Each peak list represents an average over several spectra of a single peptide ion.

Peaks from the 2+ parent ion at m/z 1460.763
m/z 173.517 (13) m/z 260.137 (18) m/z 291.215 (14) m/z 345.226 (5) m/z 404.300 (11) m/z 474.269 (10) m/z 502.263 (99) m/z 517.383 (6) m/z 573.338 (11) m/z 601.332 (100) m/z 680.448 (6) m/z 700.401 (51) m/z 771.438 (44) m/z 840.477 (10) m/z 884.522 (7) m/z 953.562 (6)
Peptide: (itraq4)-DIEVVAINDPFMDLNHLC(cam)YLLK(itraq4) (high)
Molecular formula: C127[13C]6H210N30[15N]2O37S2; Calculated mass: 2919.5118 Da; Cleavages seen: 12 of 21; Residues whose order the peaks leave open: I2-E3, N8-H16
Marked peaks: 260.137 b1 | 291.215 y1 | 345.226 a2 | 404.300 y2 | 474.269 a3 | 502.263 b3 | 517.383 y3 | 573.338 a4 | 601.332 b4 | 680.448 y4 | 700.401 b5 | 771.438 b6 | 840.477 y5 | 884.522 b7 | 953.562 y6

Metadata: Derived from Plasmodium falciparum. MS2 fragmentation method: HCD.